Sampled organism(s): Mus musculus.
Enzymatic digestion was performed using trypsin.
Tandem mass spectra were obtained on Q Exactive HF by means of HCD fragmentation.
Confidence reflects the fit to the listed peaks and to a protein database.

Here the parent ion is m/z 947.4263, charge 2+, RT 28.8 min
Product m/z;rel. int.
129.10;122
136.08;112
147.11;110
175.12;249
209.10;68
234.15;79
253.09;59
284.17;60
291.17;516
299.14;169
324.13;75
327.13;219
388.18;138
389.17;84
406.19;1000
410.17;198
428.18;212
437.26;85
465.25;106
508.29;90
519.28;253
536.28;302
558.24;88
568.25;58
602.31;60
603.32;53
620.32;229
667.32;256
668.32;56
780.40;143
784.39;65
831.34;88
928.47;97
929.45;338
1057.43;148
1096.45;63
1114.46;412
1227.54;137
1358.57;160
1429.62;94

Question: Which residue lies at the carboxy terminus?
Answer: It is lysine (K).

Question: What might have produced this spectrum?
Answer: VLDHAMIGPEGTDNC[Carbamidomethyl]HK, very strong, 99%

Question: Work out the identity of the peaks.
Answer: 129.10 [y(1)-H2O]; 147.11 [y(1)]; 284.17 [y(2)]; 324.13 [int DHA]; 465.25 [b(4)]; 508.29 [a(5)]; 536.28 [b(5)]; 558.24 [y(4)]; 667.32 [b(6)]; 780.40 [b(7)]; 831.34 [y(7)]; 1057.43 [y(9)]; 1096.45 [y(10)-H2O]; 1114.46 [y(10)]; 1227.54 [y(11)]; 1358.57 [y(12)]; 1429.62 [y(13)]

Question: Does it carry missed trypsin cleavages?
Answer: Zero.